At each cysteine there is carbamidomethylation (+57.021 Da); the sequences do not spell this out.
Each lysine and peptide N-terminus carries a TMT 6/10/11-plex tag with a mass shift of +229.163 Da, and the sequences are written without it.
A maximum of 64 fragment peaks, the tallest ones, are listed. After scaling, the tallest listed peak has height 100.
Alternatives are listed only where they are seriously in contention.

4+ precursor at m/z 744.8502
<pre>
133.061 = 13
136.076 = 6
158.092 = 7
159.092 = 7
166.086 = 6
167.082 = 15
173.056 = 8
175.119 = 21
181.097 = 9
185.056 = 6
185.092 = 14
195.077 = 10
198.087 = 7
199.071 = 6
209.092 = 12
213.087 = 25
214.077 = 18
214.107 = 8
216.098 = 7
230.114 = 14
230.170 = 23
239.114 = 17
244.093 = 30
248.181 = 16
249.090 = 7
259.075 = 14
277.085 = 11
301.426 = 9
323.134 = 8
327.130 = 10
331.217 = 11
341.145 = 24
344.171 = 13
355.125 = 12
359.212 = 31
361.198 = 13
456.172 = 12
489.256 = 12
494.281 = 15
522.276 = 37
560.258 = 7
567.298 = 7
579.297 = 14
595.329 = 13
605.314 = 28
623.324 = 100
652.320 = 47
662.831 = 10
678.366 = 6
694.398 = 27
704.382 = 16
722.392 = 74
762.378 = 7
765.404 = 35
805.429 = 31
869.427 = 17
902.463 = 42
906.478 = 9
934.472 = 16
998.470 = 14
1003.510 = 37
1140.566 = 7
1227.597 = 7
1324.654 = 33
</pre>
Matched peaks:
175.119  y1
361.198  y2
489.256  y3
652.320  y4
765.404  y5
902.463  y6
1003.510  y7
1140.566  y8
1227.597  y9
1324.654  y10
662.831  y10++
762.378  y13++
359.212  b1
522.276  b2
623.324  b3
722.392  b4
869.427  b5
998.470  b6
158.092  y1-NH3
344.171  y2-NH3
605.314  b3-H2O
704.382  b4-H2O
805.429  b5-CH4SO
934.472  b6-CH4SO
331.217  a1
494.281  a2
595.329  a3
694.398  a4
167.082  int PS-H2O
173.056  int DG
185.092  int PS
213.087  int PD
216.098  int DQ-CO
239.114  int HT
244.093  int DQ
249.090  int M(ox)E-CO
259.075  int M(ox)E-H2O
277.085  int M(ox)E
341.145  int PDQ
456.172  int PDQD
560.258  int PSHTH
136.076  imm Y
159.092  imm W
230.170  tag ion
Proposed sequence: EYTVM(ox)EPDQDGAAPSHTHIYQWR
Match confidence: confident
Mods: oxidation on M5; Share of listed intensity explained: 83%; Bond coverage: 17 of 22; Taxon: Mus musculus; Observed mass: 2975.372 Da

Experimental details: Sampled organism(s): Mus musculus. Sample conditions: run type: fraction series; material: hippocampus; time: 12 months of age; extract: RIPA-insoluble fraction (8 M urea, 2% SDS); tmt mix: wild type and N40K transgenic; fraction: 29. The digest was prepared with trypsin. Which instrument and fragmentation? Q Exactive HF and HCD.